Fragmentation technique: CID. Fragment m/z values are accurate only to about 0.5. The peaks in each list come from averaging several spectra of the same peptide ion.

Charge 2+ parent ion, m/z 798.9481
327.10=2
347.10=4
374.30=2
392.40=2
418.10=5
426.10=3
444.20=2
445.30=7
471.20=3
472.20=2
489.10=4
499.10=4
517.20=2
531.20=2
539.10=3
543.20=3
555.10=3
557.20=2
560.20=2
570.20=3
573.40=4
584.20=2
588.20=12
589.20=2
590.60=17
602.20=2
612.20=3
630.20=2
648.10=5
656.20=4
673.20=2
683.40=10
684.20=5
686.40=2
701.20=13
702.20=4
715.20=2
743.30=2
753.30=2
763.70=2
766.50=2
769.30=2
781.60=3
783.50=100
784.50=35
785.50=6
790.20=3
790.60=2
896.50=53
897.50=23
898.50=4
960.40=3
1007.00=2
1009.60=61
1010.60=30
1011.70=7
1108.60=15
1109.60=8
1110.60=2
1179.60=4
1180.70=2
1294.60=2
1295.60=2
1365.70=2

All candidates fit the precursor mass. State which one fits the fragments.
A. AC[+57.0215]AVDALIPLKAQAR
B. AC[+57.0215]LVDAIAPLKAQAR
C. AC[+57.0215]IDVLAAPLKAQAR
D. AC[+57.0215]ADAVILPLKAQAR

Answer: D, AC[+57.0215]ADAVILPLKAQAR. Matched b and y ion counts: 17 for A, 13 for B, 11 for C and 22 for D.

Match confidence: near certain
Labelled peaks:
b4 418.10
y4 445.30
b5-H2O 471.20
b5 489.10
b6-H2O 570.20
y5 573.40
b6 588.20
b6 M+1 589.20
y11^2 590.60
y13^2 or b7-H2O 683.40
y6 686.40
b7 701.20
b7 M+1 702.20
y7 783.50
y7 M+1 784.50
y8 896.50
y8 M+1 897.50
y9 1009.60
y9 M+1 1010.60
y10 1108.60
y10 M+1 1109.60
y11 1179.60
y11 M+1 1180.70
y12 1294.60
y12 M+1 1295.60
y13 1365.70